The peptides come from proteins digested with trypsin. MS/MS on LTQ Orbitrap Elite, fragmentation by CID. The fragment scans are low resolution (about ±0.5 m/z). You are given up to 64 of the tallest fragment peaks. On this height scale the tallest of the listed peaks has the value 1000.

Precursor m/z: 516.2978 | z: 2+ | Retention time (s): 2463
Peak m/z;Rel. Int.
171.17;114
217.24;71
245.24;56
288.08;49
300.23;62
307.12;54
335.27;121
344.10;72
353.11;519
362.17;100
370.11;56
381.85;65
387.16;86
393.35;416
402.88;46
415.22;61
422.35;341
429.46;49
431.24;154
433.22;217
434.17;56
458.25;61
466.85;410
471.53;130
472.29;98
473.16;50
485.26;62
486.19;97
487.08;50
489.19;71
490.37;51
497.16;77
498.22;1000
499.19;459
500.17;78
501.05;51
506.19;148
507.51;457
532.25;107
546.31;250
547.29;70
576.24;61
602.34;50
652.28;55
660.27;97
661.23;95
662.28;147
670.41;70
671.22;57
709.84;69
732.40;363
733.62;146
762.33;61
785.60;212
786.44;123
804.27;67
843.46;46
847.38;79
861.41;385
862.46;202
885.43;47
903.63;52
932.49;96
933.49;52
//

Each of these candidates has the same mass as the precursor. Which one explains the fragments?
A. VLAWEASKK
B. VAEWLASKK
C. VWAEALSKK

The answer is B, VAEWLASKK. b and y ions matched in the spectrum: 7 for A, 14 for B and 7 for C.

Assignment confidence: 0.99
Assignments: 507.51 = p-18(2+); 466.85 = y(8)(2+); 861.41 = y(7); 732.40 = y(6); 422.35 = y(7)-18(2+); 546.31 = y(5); 433.22 = y(4); 862.46 = y(7) iso1; 431.24 = y(7)(2+); 171.17 = b(2); 362.17 = y(3); 486.19 = b(4); 932.49 = y(8); 344.10 = y(3)-18; 217.24 = y(4)(2+); 547.29 = y(5) iso1; 670.41 = b(6); 300.23 = b(3); 415.22 = y(4)-18; 434.17 = y(4) iso1; 652.28 = b(6)-18; 933.49 = y(8) iso1; 885.43 = b(8); 843.46 = y(7)-18